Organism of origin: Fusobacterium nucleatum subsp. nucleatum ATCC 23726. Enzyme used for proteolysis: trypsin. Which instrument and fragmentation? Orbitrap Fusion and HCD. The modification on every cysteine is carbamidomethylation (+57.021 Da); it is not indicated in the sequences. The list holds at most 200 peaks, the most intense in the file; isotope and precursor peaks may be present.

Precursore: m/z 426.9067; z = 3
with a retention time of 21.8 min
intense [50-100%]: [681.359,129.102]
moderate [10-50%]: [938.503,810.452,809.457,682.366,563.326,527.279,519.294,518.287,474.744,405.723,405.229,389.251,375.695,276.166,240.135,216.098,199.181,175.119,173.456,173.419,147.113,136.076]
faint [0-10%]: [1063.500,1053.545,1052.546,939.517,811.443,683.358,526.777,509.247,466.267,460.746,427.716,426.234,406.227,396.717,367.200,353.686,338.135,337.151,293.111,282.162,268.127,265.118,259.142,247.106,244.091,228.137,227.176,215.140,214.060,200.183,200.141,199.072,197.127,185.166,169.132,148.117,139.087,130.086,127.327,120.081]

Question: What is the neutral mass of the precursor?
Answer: The expression (m/z − 1.00728) × 3 evaluates to 1277.698 Da.

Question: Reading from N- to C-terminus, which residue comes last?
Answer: R, arginine.

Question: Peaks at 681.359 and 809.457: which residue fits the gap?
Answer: The spacing comes out at 128.098. That corresponds to lysine (K), residue mass 128.095.

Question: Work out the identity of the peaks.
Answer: 175.12 = y1 | 276.17 = y2 | 389.25 = y3 | 518.29 = y4 | 681.36 = y5 | 809.46 = y6 | 405.23 = y6++ | 938.50 = y7 | 1052.55 = y8 | 526.78 = y8++ | 227.18 = b2 | 259.14 = y2-NH3 | 396.72 = y6-NH3++ | 460.75 = y7-H2O++ | 199.18 = a2 | 200.14 = internal IN-CO | 215.14 = internal IT | 228.14 = internal IN | 136.08 = Y immonium | 200.18 = a2 M+1 | 519.29 = y4 M+1 | 527.28 = y8++ M+1 | 682.37 = y5 M+1 | 1053.55 = y8 M+1

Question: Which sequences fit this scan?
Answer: IINEKYEITR
ID confidence: 99%

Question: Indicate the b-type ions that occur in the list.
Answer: b2.

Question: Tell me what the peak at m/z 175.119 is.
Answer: What appears at m/z 175.119 is y1, namely the last residue (R), charge 1+.